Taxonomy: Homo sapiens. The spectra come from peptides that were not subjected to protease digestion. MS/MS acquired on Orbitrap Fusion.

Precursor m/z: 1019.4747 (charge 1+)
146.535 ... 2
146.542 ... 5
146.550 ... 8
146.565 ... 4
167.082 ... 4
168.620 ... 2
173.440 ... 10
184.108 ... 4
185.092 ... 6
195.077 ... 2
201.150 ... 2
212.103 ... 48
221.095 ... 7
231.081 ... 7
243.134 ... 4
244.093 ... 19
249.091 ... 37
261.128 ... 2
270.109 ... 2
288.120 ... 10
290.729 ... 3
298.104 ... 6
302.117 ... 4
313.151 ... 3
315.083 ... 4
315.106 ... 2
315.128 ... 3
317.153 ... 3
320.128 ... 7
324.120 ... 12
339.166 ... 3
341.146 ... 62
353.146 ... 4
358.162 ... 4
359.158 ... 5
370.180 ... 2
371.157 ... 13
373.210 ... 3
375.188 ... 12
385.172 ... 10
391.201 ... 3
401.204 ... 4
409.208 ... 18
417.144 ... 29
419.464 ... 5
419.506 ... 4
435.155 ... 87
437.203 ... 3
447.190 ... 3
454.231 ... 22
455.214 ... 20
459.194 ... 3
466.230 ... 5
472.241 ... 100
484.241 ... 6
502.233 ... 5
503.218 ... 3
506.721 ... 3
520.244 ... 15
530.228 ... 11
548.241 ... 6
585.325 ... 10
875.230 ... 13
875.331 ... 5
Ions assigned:
ion	m/z
y4+	472.241
b4+	435.155
internal-PNE	341.146
internal-PN	212.103
b2+	249.091
b4-H2O+	417.144
y4-H2O+	454.231
y4-NH3+	455.214
internal-NE	244.093
a5+	520.244
b4-CH4SO+	371.157
y3+	375.188
b5-H2O+	530.228
internal-TAD	288.120
y5+	585.325
a2+	221.095
b3+	320.128
b5+	548.241
b2-CH4SO+	185.092
b5-CH4SO+	484.241
y2-H2O+	243.134
internal-PN-CO	184.108
internal-TADL	401.204
internal-TAD-H2O	270.109
Best hit: M[Oxidation]TADLPNEL [99%]
PTMs: oxidation on M1
Calculated monoisotopic mass: 1018.4641 Da
Bond coverage: 5 of 8
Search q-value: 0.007
Observed mass: 1018.467 Da